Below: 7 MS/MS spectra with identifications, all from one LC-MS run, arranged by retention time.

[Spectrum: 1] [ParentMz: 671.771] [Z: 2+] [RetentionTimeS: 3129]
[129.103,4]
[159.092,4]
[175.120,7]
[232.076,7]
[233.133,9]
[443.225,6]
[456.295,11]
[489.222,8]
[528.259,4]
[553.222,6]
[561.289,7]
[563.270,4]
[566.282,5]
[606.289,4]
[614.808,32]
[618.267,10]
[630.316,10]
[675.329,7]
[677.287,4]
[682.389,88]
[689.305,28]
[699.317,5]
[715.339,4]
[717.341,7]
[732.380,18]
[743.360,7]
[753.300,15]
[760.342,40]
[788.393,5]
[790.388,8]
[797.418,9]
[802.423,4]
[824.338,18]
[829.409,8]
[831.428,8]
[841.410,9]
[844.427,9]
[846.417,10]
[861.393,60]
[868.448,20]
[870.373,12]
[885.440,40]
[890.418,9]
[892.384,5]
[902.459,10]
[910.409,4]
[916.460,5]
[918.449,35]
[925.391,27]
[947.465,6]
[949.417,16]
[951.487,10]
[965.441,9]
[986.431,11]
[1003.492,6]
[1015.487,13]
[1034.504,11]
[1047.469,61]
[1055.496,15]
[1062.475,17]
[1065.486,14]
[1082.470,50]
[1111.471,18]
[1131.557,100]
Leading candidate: AC(+57.02)WTAAEAC(+57.02)M(+15.99)R 90%
Peak annotations:
  159.092 immonium W
  175.120 y1+
  232.076 b2+
  489.222 y4-CH4SO+
  553.222 y4+
  618.267 y5-CH4SO+
  689.305 y6-CH4SO+
  753.300 y6+
  760.342 y7-CH4SO+
  824.338 y7+
  861.393 y8-CH4SO+
  925.391 y8+
  1047.469 y9-CH4SO+
  1111.471 y9+

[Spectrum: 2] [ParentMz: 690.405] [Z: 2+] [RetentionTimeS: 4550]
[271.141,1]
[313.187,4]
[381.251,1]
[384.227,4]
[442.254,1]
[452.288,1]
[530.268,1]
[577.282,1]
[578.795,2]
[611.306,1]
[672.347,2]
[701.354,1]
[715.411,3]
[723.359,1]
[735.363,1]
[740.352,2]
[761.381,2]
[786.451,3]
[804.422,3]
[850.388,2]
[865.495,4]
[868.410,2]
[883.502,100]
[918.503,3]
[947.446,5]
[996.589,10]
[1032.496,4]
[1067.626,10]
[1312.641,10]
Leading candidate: LAQALPAGSSVPLR 90%
Peak annotations:
  271.141 internal-AQA
  313.187 b3+
  384.227 b4+
  442.254 y9++
  715.411 y7+
  786.451 y8+
  865.495 y9-H2O+
  883.502 y9+
  996.589 y10+
  1067.626 y11+
Likely interfering peptide: DTDPDSKPFSLQETYEAK, 3+, precursor 690.99. Ions: y5+ 611.306, y6+ 740.352, y7+ 868.410, y11+ 1312.641

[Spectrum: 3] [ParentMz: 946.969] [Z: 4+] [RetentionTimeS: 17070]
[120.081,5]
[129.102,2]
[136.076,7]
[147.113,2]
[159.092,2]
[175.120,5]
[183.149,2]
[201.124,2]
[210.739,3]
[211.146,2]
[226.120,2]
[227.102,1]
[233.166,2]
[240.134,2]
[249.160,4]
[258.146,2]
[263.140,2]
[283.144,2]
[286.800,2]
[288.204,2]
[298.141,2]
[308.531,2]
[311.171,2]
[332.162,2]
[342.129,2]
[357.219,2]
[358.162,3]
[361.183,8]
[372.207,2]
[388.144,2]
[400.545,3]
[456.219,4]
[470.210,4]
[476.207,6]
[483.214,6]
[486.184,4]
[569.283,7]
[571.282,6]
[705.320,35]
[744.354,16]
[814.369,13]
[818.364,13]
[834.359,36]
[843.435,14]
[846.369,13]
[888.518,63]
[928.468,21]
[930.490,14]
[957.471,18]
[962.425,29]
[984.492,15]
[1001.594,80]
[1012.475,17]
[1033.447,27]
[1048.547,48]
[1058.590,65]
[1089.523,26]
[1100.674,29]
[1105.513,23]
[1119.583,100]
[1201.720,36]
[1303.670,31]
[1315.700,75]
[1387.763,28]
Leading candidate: YLEFRPLEAPVYVADLELDKENFAQETQDGER 90%
Peak annotations:
  120.081 immonium F
  136.076 immonium Y
  175.120 y1+
  183.149 internal-PL-CO
  211.146 internal-PL
  240.134 internal-KE-H2O
  249.160 a2+
  258.146 internal-KE
  263.140 internal-VY
  298.141 internal-EAP
  358.162 internal-DLE
  361.183 y3+
  476.207 y4+
  705.320 y6+
  834.359 y7+
  930.490 b16-NH3++
  962.425 y8+
  984.492 b25+++
  1033.447 y9+
  1048.547 b8+
  1119.583 b9+
  1315.700 b11+

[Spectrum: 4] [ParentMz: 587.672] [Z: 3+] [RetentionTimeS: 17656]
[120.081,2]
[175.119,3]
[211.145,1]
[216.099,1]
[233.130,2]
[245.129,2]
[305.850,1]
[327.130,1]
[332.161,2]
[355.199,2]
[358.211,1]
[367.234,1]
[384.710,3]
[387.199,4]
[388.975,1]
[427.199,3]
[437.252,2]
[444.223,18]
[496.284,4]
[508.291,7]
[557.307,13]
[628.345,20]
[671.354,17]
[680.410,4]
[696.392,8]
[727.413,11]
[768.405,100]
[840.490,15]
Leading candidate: SPVAVELALLPYAYVR 90%
Peak annotations:
  175.119 y1+
  211.145 internal-LP
  332.161 internal-PYA
  355.199 b4+
  367.234 internal-PVAV
  384.710 y6++
  437.252 y3+
  508.291 y4+
  671.354 y5+
  696.392 b7+
  768.405 y6+
Likely interfering peptide: SGAAFGLSEVLVALGPDR, 3+, precursor 586.99. Ions: b3+ 216.099, y3+ 387.199, y4+ 444.223, y5+ 557.307, y6+ 628.345, y7+ 727.413

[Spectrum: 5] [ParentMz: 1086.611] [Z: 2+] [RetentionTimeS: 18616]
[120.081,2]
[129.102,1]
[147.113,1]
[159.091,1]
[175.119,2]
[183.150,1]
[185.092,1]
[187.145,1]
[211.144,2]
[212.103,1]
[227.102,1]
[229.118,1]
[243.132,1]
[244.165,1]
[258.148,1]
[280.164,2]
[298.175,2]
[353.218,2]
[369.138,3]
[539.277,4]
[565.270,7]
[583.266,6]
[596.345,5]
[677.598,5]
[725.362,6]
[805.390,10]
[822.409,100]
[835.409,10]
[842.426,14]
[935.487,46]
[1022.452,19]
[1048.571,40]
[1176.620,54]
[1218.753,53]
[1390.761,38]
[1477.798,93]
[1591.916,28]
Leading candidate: LGNPLSLSTLQLLPFSTSGAR 90%
Peak annotations:
  120.081 immonium F
  175.119 y1+
  183.150 internal-PL-CO
  211.144 internal-PL
  212.103 internal-NP
  280.164 internal-PLS-H2O
  298.175 internal-PLS
  725.362 y7+
  805.390 y8-NH3+
  822.409 y8+
  935.487 y9+
  1048.571 y10+
  1176.620 y11+
  1390.761 y13+
  1477.798 y14+

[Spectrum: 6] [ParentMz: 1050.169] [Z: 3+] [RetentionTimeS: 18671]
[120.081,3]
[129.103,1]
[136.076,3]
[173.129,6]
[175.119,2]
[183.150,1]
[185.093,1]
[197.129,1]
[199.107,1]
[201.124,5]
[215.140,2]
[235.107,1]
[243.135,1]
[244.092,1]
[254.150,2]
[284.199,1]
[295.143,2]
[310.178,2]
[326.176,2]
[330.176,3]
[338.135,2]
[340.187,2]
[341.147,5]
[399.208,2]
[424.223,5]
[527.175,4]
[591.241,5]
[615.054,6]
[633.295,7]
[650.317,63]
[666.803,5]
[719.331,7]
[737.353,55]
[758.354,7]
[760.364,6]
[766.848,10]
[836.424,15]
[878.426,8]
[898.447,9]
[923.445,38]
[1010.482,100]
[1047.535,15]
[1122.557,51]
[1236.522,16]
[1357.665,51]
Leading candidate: SIEPELC(+57.02)LFHSSDYISFLSSVSPENYK 90%
Peak annotations:
  120.081 immonium F
  129.103 y1-H2O+
  136.076 immonium Y
  173.129 a2+
  185.093 internal-SP
  201.124 b2+
  215.140 internal-IE-CO
  235.107 internal-SF
  243.135 internal-IE
  244.092 internal-EN
  310.178 y2+
  340.187 internal-IEP
  341.147 internal-PEN
  424.223 y3+
  633.295 y5-NH3+
  650.317 y5+
  719.331 y6-H2O+
  737.353 y6+
  758.354 b13++
  836.424 y7+
  923.445 y8+
  1010.482 y9+
  1357.665 y12+

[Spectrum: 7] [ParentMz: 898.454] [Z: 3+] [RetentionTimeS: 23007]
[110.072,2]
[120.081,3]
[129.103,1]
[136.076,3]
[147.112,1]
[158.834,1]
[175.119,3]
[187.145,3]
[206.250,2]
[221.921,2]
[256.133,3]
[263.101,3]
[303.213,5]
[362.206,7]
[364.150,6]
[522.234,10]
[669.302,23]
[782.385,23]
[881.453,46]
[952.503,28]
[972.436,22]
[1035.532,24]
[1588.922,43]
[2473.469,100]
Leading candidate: FDTLTDLYDTLTITQAVIFC(+57.02)NTK 90%
Peak annotations:
  120.081 immonium F
  129.103 y1-H2O+
  136.076 immonium Y
  147.112 y1+
  263.101 b2+
  362.206 y3+
  364.150 b3+
  522.234 y4+
  669.302 y5+
  782.385 y6+
  881.453 y7+

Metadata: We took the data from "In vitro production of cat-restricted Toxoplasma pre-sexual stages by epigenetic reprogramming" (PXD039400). Species listed for the study: Homo sapiens and Toxoplasma gondii RH. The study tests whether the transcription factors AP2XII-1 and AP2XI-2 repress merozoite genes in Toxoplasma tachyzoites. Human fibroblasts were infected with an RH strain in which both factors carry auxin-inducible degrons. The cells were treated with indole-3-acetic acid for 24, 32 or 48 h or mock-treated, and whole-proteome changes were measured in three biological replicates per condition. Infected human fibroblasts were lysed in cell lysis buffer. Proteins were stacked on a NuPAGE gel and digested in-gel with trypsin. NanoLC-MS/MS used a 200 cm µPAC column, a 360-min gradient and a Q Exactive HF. The sample: strain: RH AP2XII-1 mAID / AP2XI-2 mAID; material: infected human foreskin fibroblast cells; genotype: AP2XII-1 and AP2XI-2 conditional double knockdown (auxin-inducible degron); treatment: indole-3-acetic acid (AP2 depletion); time: 48 h; medium: DMEM with 10% fetal bovine serum. Digestion enzyme: trypsin. Mass spectrometer: Q Exactive HF.